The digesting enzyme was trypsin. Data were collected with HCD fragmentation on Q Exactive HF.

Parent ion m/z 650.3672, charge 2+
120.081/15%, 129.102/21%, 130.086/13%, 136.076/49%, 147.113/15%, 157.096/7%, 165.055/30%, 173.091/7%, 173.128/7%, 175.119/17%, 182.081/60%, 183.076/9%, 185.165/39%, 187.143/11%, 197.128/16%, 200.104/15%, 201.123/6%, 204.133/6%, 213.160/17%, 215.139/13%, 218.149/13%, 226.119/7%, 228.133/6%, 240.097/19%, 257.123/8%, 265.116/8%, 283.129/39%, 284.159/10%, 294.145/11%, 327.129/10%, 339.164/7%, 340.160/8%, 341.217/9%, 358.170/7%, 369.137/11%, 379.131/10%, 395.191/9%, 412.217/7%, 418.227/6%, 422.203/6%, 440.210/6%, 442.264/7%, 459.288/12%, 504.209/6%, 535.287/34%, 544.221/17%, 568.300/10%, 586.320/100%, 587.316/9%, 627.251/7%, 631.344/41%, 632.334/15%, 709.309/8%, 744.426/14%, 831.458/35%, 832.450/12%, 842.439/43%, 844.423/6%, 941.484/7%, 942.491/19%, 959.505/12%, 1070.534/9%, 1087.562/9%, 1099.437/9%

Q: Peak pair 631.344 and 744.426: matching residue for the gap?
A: Observed 113.082, residue mass 113.084, matched to leucine or isoleucine (L/I).

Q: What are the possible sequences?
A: LVQQSIGDQLAK [confident]

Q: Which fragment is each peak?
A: 147.113 -> y1, 218.149 -> y2, 459.288 -> y4, 631.344 -> y6, 744.426 -> y7, 831.458 -> y8, 959.505 -> y9, 1087.562 -> y10, 213.160 -> b2, 341.217 -> b3, 129.102 -> y1-H2O, 130.086 -> y1-NH3, 201.123 -> y2-NH3, 442.264 -> y4-NH3, 942.491 -> y9-NH3, 1070.534 -> y10-NH3, 535.287 -> y10-H2O^2+, 185.165 -> a2

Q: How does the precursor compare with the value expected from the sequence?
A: Calculation gives m/z 650.3670, hence an error of +0.3 ppm.

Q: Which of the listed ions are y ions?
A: y1, y2, y4, y6, y7, y8, y9 and y10.

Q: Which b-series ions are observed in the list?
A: b2 and b3.

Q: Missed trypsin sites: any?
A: No.